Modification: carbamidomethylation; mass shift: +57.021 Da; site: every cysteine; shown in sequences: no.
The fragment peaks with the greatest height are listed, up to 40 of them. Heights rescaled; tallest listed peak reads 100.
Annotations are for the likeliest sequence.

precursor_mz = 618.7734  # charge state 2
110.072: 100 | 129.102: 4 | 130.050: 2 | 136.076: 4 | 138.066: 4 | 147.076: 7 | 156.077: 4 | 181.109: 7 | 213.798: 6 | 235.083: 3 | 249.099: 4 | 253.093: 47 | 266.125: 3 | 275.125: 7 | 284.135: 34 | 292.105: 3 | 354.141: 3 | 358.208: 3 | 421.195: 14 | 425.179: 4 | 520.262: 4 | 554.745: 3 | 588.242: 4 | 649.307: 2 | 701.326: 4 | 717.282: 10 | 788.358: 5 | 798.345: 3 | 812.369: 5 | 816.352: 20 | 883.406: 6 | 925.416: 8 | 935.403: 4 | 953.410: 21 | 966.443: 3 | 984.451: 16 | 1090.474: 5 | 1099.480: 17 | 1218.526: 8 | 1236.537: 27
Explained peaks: 147.076 = y(1) +Q; 284.135 = y(2) +H; 421.195 = y(3) +H; 520.262 = y(4) +V; 649.307 = y(5) +E; 812.369 = y(6) +Y; 883.406 = y(7) +A; 984.451 = y(8) +T; 1099.480 = y(9) +D; 253.093 = b(2) +HD; 354.141 = b(3) +T; 425.179 = b(4) +A; 588.242 = b(5) +Y; 717.282 = b(6) +E; 816.352 = b(7) +V; 953.410 = b(8) +H; 1090.474 = b(9) +H; 130.050 = y(1)-NH3; 266.125 = y(2)-H2O; 966.443 = y(8)-H2O; 235.083 = b(2)-H2O; 798.345 = b(7)-H2O; 935.403 = b(8)-H2O; 788.358 = a(7); 925.416 = a(8); 1236.537 = precursor; 275.125 = int HH; 110.072 = H immonium; 136.076 = Y immonium
Proposed sequence: HDTAYEVHHQ
Confidence in the match: 99%
Could also be: n/a
Mods: none; Chemical formula: C53H73N17O18; Error: +0.2 ppm; Intensity explained: 89%; Termini: one end was not made by the enzyme

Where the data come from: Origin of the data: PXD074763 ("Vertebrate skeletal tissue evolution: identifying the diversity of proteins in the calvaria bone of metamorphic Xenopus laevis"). Sampled organism(s): Xenopus laevis. The study characterises the protein composition of calvaria (frontoparietal) bone from metamorphic Xenopus laevis tadpoles, to compare variation between sister proteins produced by gene duplication. Bone matrix proteins were extracted sequentially with guanidine (E1) and then EDTA (E2) and analysed by shotgun proteomics. Stage NF60 calvaria cleaned with collagenase/trypsin and dried, chondroitinase-treated, then extracted sequentially with 4 M guanidine (E1) and 0.5 M EDTA (E2). SP3 cleanup and trypsin digestion, reversed-phase nanoLC on UltiMate 3000 with Q Exactive HF-X, HCD. Experimental condition: material: calvaria bone (frontoparietal); time: stage NF60 (metamorphic tadpole). The protein sample was treated with trypsin for digestion. Measured on Q Exactive HF-X. These are deconvoluted peaks, so an ion of higher charge, the precursor included, can appear at its 1+ m/z.